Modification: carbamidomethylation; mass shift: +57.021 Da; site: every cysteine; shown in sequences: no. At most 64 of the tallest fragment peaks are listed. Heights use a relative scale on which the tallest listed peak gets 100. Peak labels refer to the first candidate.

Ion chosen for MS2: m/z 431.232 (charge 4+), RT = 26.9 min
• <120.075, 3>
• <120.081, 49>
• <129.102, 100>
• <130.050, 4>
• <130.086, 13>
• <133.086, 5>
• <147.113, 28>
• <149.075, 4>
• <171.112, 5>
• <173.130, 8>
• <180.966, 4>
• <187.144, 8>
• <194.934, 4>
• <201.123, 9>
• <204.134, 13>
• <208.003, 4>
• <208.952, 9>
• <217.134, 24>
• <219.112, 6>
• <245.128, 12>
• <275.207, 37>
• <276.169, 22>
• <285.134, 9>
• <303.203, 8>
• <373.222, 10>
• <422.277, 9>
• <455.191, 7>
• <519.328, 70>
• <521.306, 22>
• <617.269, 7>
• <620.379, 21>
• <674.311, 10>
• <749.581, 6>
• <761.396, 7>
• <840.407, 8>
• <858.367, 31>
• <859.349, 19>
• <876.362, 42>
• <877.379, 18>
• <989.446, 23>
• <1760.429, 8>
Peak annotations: y1 = 147.113, y2 = 275.207, y3 = 422.277, y4 = 519.328, y5 = 620.379, b8 = 876.362, b9 = 989.446, y1-H2O = 129.102, y1-NH3 = 130.086, b8-H2O = 858.367, b8-NH3 = 859.349, int PF-CO = 217.134, int PF = 245.128, int FK = 276.169, int FH = 285.134, int PFK = 373.222, imm. F = 120.081
Assignment: MQFHSSSALITPFKK - near certain
PTMs: none; Elemental formula: C79H124N20O21S; Explained intensity: 73%; Bond coverage: 7 of 14; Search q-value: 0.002; Taxon: Helicobacter pylori; Precursor neutral mass: 1720.899 Da; Order not shown by the fragments: M1-A8

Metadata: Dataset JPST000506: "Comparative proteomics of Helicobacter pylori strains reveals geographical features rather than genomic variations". The sample: organism: Helicobacter pylori. Peptides were generated by digestion with trypsin.